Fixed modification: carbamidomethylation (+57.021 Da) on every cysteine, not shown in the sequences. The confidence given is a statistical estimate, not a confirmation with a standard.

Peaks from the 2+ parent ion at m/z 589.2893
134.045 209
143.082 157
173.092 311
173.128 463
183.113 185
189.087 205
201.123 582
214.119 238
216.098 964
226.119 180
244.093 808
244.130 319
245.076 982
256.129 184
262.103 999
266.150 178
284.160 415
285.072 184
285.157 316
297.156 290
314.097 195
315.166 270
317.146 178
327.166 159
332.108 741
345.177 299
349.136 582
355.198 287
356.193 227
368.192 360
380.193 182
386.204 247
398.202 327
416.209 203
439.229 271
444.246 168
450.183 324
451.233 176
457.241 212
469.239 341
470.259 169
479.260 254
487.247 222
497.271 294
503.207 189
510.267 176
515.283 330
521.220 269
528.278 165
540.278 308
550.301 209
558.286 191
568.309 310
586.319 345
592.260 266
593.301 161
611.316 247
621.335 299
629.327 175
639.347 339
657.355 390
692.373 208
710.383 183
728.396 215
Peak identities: 134.05 (y1 +D), 262.10 (y2 +Q), 349.14 (y3 +S), 450.18 (y4 +T), 521.22 (y5 +A), 592.26 (y6 +A), 201.12 (b2 +VT), 444.25 (b5 +TAA), 515.28 (b6 +A), 586.32 (b7 +A), 657.36 (b8 +A), 728.40 (b9 +A), 244.09 (y2-H2O), 245.08 (y2-NH3), 332.11 (y3-NH3), 503.21 (y5-H2O), 183.11 (b2-H2O), 284.16 (b3-H2O), 355.20 (b4-H2O), 497.27 (b6-H2O), 568.31 (b7-H2O), 639.35 (b8-H2O), 710.38 (b9-H2O), 173.13 (a2), 143.08 (AA internal), 173.09 (TA internal), 189.09 (TS internal), 214.12 (AAA internal), 216.10 (SQ internal), 226.12 (TAA-H2O internal), 244.13 (TAA internal), 285.16 (AAAA internal), 315.17 (TAAA internal), 317.15 (TSQ internal), 345.18 (TTAA internal)
Peptide candidates:
1. VTTAAAAAATSQD [very high]
Modifications: none; Elemental formula: C47H80N14O21; Mass error: +1.5 ppm; Matched intensity: 67%; Cleavages seen: 9 of 12; Protein: COP9 signalosome complex subunit 7a (COPS7A, Q9UBW8); Location: 222-234; Neutral mass: 1176.564 Da

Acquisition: In terms of species, the sample is from Homo sapiens. Acquired with HCD fragmentation.